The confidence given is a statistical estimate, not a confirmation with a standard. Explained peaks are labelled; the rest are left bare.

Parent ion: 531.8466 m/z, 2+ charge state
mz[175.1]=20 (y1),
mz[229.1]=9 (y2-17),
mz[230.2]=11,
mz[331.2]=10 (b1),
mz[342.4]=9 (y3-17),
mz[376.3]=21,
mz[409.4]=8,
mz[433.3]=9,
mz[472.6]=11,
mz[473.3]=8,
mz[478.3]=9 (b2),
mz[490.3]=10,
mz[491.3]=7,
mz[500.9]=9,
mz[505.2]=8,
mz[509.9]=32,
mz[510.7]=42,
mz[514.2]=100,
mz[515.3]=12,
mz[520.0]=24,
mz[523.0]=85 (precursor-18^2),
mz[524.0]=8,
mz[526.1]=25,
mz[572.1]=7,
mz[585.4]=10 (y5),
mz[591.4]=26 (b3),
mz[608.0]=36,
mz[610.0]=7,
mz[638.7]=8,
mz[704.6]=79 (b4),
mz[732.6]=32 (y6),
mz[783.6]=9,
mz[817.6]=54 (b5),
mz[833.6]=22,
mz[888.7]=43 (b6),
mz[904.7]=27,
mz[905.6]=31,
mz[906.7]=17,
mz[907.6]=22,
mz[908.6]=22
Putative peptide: (tmt)-TFLLLAR
Estimated confidence: confident, 99%
Elemental formula: C48[13C]4H88N11[15N]O11
Precursor mass error: -1.3 ppm
Bonds covered: 6 of 6
Source protein: Transcription factor IIIB 90 kDa subunit (BRF1, Q92994)
Location: 166-172
Species: Homo sapiens
Residues the ladder does not order: none

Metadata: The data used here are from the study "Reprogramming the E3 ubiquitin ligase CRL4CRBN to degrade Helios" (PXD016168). Organism of origin: Homo sapiens. Recorded for this sample: run type: fraction series; strain: Jurkat; material: cells; health: T-cell acute lymphoblastic leukemia cell line; time: 4 hours; tmt channels: vehicle (DMSO) x3, ALV1 1 µM, ALV2 1 µM; fraction: 20. Proteolytic enzyme: trypsin. Fragment spectra were generated by CID and measured on Orbitrap Fusion Lumos. Fragment masses are of low resolution, good to about 0.5 m/z.